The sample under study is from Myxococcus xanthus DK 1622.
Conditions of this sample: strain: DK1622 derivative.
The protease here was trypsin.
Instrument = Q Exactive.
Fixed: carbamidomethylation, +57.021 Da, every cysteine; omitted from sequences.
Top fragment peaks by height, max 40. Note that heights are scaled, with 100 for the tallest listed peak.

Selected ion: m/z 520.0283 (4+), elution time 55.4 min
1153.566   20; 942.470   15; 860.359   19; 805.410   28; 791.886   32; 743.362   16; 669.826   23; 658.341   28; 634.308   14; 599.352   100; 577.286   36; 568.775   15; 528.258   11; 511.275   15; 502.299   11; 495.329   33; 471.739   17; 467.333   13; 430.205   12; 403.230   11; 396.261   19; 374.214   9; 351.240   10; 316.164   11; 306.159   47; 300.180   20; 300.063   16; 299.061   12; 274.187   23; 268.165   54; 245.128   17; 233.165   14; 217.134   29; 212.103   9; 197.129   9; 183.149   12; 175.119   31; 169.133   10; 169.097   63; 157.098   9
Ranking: {"KVPAVPFANPNHFFHQAR": "near certain"}
Elemental formula: C98H141N29O22
Calculated mass: 2076.0806 Da
Intensity explained: 65%
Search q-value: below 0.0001
Protein's organism: Myxococcus xanthus
Assignments: y1 = 175.119; y3 = 374.214; y4 = 511.275; y5 = 658.341; y6 = 805.410; y7 = 942.470; y7^2 = 471.739; y9 = 1153.566; y9^2 = 577.286; y10^2 = 634.308; y11^2 = 669.826; y12^2 = 743.362; y13^2 = 791.886; y13^3 = 528.258; b4 = 396.261; b5 = 495.329; y9-17^2 = 568.775; a5 = 467.333; internal PA = 169.097; internal VP-28 = 169.133; internal VP = 197.129; internal NP = 212.103; internal PF-28 = 217.134; internal PF = 245.128; internal VPA = 268.165; internal PFA = 316.164